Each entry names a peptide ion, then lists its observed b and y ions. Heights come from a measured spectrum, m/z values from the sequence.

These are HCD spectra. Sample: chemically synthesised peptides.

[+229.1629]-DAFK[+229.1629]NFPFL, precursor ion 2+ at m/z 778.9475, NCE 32
-----
peak(279.170, 0.04) "y2"
peak(345.197, 0.15) "b1"
peak(376.223, 0.19) "y3"
peak(416.234, 0.06) "b2"
peak(460.784, 0.07) "b4^2"
peak(517.805, 0.31) "b5^2"
peak(523.292, 0.05) "y4"
peak(563.303, 0.04) "b3"
peak(591.340, 1.00) "b6^2"
peak(639.866, 0.19) "b7^2"
peak(713.400, 0.62) "b8^2"
peak(920.561, 0.04) "b4"
peak(994.592, 0.05) "y6"
peak(1034.604, 0.11) "b5"
peak(1141.661, 0.04) "y7"
peak(1181.672, 0.17) "b6"
peak(1212.698, 0.09) "y8"
-----

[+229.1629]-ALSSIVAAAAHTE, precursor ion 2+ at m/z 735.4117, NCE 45
-----
peak(148.060, 0.03) "y1"
peak(249.108, 0.08) "y2"
peak(301.207, 0.35) "b1"
peak(386.167, 0.12) "y3"
peak(414.291, 0.26) "b2"
peak(457.204, 0.01) "y4"
peak(501.323, 0.24) "b3"
peak(588.355, 0.76) "b4"
peak(701.440, 1.00) "b5"
peak(800.508, 0.49) "b6"
peak(871.545, 0.36) "b7"
peak(942.582, 0.20) "b8"
peak(1013.619, 0.08) "b9"
peak(1084.656, 0.02) "b10"
-----

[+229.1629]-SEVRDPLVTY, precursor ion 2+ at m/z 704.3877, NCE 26
-----
peak(182.081, 0.06) "y1"
peak(283.129, 0.35) "y2"
peak(317.202, 0.05) "b1"
peak(382.197, 0.05) "y3"
peak(408.724, 0.69) "b5^2"
peak(446.245, 0.24) "b2"
peak(513.793, 0.20) "b7^2"
peak(563.327, 1.00) "b8^2"
peak(592.334, 0.43) "y5"
peak(613.851, 0.92) "b9^2"
peak(701.414, 0.07) "b4"
peak(816.441, 0.58) "b5"
peak(863.462, 0.03) "y7"
peak(962.531, 0.25) "y8"
peak(1026.578, 0.09) "b7"
peak(1091.573, 0.05) "y9"
peak(1125.646, 0.32) "b8"
-----

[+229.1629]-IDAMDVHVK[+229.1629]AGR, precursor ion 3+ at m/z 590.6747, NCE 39
-----
peak(175.119, 0.35) "y1"
peak(232.140, 0.05) "y2"
peak(303.178, 0.09) "y3"
peak(330.721, 0.01) "y4^2"
peak(343.254, 0.19) "b1"
peak(380.256, 0.02) "y5^2"
peak(448.785, 0.13) "y6^2"
peak(458.281, 0.46) "b2"
peak(498.319, 0.26) "y7^2"
peak(506.260, 0.04) "b7^2"
peak(529.318, 0.25) "b3"
peak(555.833, 0.02) "y8^2"
peak(621.353, 0.02) "y9^2"
peak(656.872, 0.06) "y10^2"
peak(660.359, 0.08) "b4"
peak(660.435, 0.07) "y4"
peak(714.385, 0.03) "y11^2"
peak(734.423, 0.02) "b9^2"
peak(759.504, 0.10) "y5"
peak(775.386, 1.00) "b5"
peak(798.453, 0.03) "b11^2"
peak(874.454, 0.27) "b6"
peak(896.563, 0.09) "y6"
peak(995.631, 0.05) "y7"
peak(1011.513, 0.05) "b7"
peak(1241.699, 0.02) "y9"
peak(1312.736, 0.03) "y10"
peak(1427.763, 0.02) "y11"
-----

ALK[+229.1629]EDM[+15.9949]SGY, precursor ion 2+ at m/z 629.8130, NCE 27
-----
peak(182.081, 0.40) "y1"
peak(185.128, 0.16) "b2"
peak(239.103, 0.22) "y2"
peak(326.135, 0.36) "y3"
peak(393.732, 0.11) "b5^2"
peak(467.249, 0.31) "b6^2"
peak(473.170, 0.14) "y4"
peak(510.765, 0.34) "b7^2"
peak(537.752, 0.06) "y7^2"
peak(539.276, 0.33) "b8^2"
peak(542.386, 0.82) "b3"
peak(588.197, 0.09) "y5"
peak(671.429, 0.51) "b4"
peak(717.240, 0.10) "y6"
peak(786.456, 1.00) "b5"
peak(933.491, 0.68) "b6"
peak(1020.523, 0.12) "b7"
peak(1074.497, 0.43) "y7"
peak(1077.545, 0.11) "b8"
-----

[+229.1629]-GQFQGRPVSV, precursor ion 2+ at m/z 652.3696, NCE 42
-----
peak(118.086, 0.07) "y1"
peak(205.118, 0.34) "y2"
peak(287.192, 0.42) "b1"
peak(304.187, 0.04) "y3"
peak(401.239, 0.30) "y4"
peak(415.250, 1.00) "b2"
peak(452.254, 0.63) "b6^2"
peak(500.780, 0.08) "b7^2"
peak(550.314, 0.11) "b8^2"
peak(557.341, 0.04) "y5"
peak(562.319, 0.58) "b3"
peak(593.830, 0.10) "b9^2"
peak(614.362, 0.12) "y6"
peak(690.377, 0.37) "b4"
peak(742.421, 0.08) "y7"
peak(747.399, 0.25) "b5"
peak(889.489, 0.11) "y8"
peak(903.500, 0.01) "b6"
peak(1017.548, 0.05) "y9"
-----

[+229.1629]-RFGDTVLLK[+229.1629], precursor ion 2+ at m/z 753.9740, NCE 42
-----
peak(353.198, 0.06) "b4^2"
peak(376.276, 1.00) "y1"
peak(386.271, 0.34) "b1"
peak(453.256, 0.03) "b6^2"
peak(489.360, 0.28) "y2"
peak(590.361, 0.08) "b3"
peak(602.444, 0.21) "y3"
peak(701.512, 0.04) "y4"
peak(705.388, 0.97) "b4"
peak(802.560, 0.24) "y5"
peak(806.436, 0.05) "b5"
peak(905.504, 0.06) "b6"
peak(974.608, 0.05) "y7"
peak(1018.588, 0.07) "b7"
peak(1121.677, 0.09) "y8"
peak(1131.672, 0.05) "b8"
-----

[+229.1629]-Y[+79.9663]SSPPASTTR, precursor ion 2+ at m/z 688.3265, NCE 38
-----
peak(175.119, 0.96) "y1"
peak(276.167, 0.18) "y2"
peak(377.214, 0.09) "y3"
peak(464.246, 0.24) "y4"
peak(473.200, 0.37) "b1"
peak(560.232, 0.22) "b2"
peak(632.336, 0.15) "y6"
peak(647.264, 0.60) "b3"
peak(729.389, 1.00) "y7"
peak(744.317, 0.15) "b4"
peak(816.421, 0.21) "y8"
peak(903.453, 0.47) "y9"
peak(912.407, 0.31) "b6"
-----